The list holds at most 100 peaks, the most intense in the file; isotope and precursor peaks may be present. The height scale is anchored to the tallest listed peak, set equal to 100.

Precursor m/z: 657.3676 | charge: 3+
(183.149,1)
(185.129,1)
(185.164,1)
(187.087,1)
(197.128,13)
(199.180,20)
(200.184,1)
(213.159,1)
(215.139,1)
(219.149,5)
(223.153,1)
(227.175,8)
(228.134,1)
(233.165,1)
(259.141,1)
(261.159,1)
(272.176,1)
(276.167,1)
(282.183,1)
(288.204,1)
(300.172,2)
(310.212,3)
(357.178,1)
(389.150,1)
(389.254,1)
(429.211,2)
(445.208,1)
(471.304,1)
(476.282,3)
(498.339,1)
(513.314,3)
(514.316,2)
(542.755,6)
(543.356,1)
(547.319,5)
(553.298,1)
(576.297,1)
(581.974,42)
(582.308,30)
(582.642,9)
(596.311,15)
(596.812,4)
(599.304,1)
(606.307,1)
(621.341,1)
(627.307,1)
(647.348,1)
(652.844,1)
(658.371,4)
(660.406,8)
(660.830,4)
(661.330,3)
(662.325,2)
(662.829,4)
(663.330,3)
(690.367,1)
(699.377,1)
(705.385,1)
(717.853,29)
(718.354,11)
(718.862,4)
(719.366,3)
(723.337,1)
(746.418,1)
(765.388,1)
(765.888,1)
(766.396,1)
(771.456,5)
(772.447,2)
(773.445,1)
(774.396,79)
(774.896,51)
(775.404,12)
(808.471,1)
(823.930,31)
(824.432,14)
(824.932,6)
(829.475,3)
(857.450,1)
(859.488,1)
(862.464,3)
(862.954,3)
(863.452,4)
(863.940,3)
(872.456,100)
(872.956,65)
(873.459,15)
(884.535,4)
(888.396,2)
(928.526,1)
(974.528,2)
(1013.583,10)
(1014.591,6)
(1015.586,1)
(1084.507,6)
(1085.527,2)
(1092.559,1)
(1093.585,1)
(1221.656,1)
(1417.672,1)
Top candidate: LLPVINEMREDIASLTR (prob. 99%)
Formula: C85H148N24O27S | Calculated mass: 1969.0666 Da | Explained intensity: 84% | Protein: MORF4 family-associated protein 1 (MRFAP1, Q9Y605) | Species: Homo sapiens | Observed mass: 1969.081 Da | Residues the ladder does not order: M8-D11, T16-R17
Annotation: IA internal = 185.129, VI-CO internal = 185.164, PV internal = 197.128, a2 = 199.180, a2 isotope = 200.184, VI internal = 213.159, LT internal = 215.139, b2 = 227.175, IN internal = 228.134, y2-NH3 = 259.141, y2 = 276.167, LPV internal = 310.212, INE internal = 357.178, y3 = 389.254, y4 = 476.282, y5 = 547.319, PVINE internal = 553.298, y15+++ = 581.974, y15+++ isotope = 582.308, y15+++ 2nd isotope = 582.642, y10++ = 596.311, y10++ isotope = 596.812, y6 = 660.406, y11++ = 660.830, y11++ isotope = 661.330, y12++ = 717.853, y12++ isotope = 718.354, y12++ 2nd isotope = 718.862, y12++ 3rd isotope = 719.366, y13-H2O++ = 765.388, y13-H2O++ isotope = 765.888, y13-H2O++ 2nd isotope = 766.396, y13++ = 774.396, y13++ isotope = 774.896, y13++ 2nd isotope = 775.404, y14++ = 823.930, y14++ isotope = 824.432, y14++ 2nd isotope = 824.932, y15-NH3++ = 863.940, y15++ = 872.456, y15++ isotope = 872.956, y15++ 2nd isotope = 873.459, y12-NH3 = 1417.672

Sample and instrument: Species: Homo sapiens. Sample conditions: material: cell lysate tryptic digest; method: 1D RP UHPLC-MS/MS, 600 min gradient. The method of fragmentation was HCD.